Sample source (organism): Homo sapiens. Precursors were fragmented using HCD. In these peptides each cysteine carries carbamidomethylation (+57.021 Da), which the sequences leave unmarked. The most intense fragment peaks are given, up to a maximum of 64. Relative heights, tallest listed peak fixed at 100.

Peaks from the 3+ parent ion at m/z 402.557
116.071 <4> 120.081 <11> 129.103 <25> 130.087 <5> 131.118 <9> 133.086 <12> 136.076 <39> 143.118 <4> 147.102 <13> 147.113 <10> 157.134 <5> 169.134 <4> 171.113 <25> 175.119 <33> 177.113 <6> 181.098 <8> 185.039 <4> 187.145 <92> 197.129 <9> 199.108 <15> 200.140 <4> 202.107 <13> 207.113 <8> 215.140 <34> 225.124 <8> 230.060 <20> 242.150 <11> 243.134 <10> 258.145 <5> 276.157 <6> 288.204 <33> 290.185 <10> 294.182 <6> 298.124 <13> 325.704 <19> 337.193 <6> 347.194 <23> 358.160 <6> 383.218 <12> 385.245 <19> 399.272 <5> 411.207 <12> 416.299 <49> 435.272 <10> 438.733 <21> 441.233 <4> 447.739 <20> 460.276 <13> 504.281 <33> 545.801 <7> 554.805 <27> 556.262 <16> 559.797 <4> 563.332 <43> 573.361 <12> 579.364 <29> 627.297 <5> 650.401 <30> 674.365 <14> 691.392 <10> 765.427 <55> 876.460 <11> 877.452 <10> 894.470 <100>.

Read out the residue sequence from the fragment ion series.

Precursor at m/z 402.557 and 3+, hence neutral mass 1204.649 Da.

Here is the y series, read from the C-terminus and starting from water plus a proton (19.018):
y1 175.119: +156.101 = R
y2 288.204: +113.085 = L/I
y3 416.299: +128.095 = K
y4 579.364: +163.065 = Y
y5 650.401: +71.037 = A
y6 765.427: +115.026 = D
y7 894.470: +129.043 = E
MH+ - last y ion: 311.19 = a stretch that the mass alone does not identify

The b series goes from the N-terminus, and its starting value is a proton (1.007):
b2 199.108: +198.101 = a gap that fits P + T (order open)
b4 441.233: +242.125 = a gap that fits E + L/I, or K + N (order open)
b5 556.262: +115.029 = D
b6 627.297: +71.035 = A

The complement of y 894.470 lies 113.09 from b 199.108: L/I

The steps fix <gap 198.101>LEDAYKLR, where a mass stands for residues that they leave open. Mass does not tell L from I, so L stands for either.

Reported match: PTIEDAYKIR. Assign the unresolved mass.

198.101 = PT (calculated 198.100)
Calculated mass 1204.645 Da; observed 1204.649 Da.

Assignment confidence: very high
Ion assignments:
894.470,y7
187.145,internal-TI-CO
765.427,y6
416.299,y3
136.076,imm Y
215.140,internal-TI
175.119,y1
288.204,y2
504.281,y8^2
650.401,y5
579.364,y4
554.805,y9^2
171.113,a2
438.733,y7-H2O^2
447.739,y7^2
325.704,y5^2
556.262,b5
199.108,b2
383.218,y6^2
876.460,y7-H2O
290.185,y4^2
243.134,internal-IE
197.129,internal-TI-H2O
181.098,b2-H2O
225.124,internal-IE-H2O
545.801,y9-H2O^2
358.160,internal-IED
294.182,b3-H2O
399.272,y3-NH3
627.297,b6
441.233,b4
200.140,y3-NH3^2